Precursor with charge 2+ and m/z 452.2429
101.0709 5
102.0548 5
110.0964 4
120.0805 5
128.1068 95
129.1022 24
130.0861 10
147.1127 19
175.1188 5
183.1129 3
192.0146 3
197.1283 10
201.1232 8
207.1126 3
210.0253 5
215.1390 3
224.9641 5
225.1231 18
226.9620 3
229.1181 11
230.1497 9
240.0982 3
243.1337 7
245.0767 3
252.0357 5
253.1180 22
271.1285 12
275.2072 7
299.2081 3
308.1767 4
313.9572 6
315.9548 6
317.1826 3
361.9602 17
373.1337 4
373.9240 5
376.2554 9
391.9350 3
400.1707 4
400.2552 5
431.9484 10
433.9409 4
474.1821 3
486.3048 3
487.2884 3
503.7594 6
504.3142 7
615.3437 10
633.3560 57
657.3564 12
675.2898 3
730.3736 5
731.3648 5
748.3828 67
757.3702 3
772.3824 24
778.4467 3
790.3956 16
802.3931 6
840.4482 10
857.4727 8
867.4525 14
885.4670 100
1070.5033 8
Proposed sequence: [+42.0106]-LDEQTKK
Assignment confidence: favoured
Close rivals: none close
Measured neutral mass: 902.471 Da
Interpreted peaks: 128.11: a1; 748.38: y6; 633.36: y5; 129.10: y1-H2O; 253.12: b2-H2O; 147.11: y1; 271.13: b2; 615.34: y5-H2O; 130.09: y1-NH3; 230.15: int TK; 376.26: y3; 504.31: y4; 243.13: a2; 275.21: y2; 101.07: imm. Q; 102.05: imm. E; 730.37: y6-H2O; 308.18: y5-H2O++; 400.17: b3; 373.13: int DEQ; 245.08: int DE; 757.37: b6; 317.18: y5++; 486.30: y4-H2O; 487.29: y4-NH3; 474.18: int DEQT

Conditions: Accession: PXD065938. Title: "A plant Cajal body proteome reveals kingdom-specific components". The sample was obtained from Nicotiana benthamiana. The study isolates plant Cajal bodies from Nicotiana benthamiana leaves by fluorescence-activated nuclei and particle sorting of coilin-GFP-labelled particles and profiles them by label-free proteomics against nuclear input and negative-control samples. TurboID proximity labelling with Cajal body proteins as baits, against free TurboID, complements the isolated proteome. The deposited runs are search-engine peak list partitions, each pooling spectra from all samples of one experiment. Sample conditions: material: leaf nuclear fractions and isolated Cajal bodies; extract: fluorescence-activated sorted nuclei and particles, crosslink reversed; method: label-free, Orbitrap Exploris 480, top20 HCD; pooled peak list. The digesting enzyme was trypsin. Peaks come from MaxQuant's processed lists, in which most multiply charged fragments are given as 1+.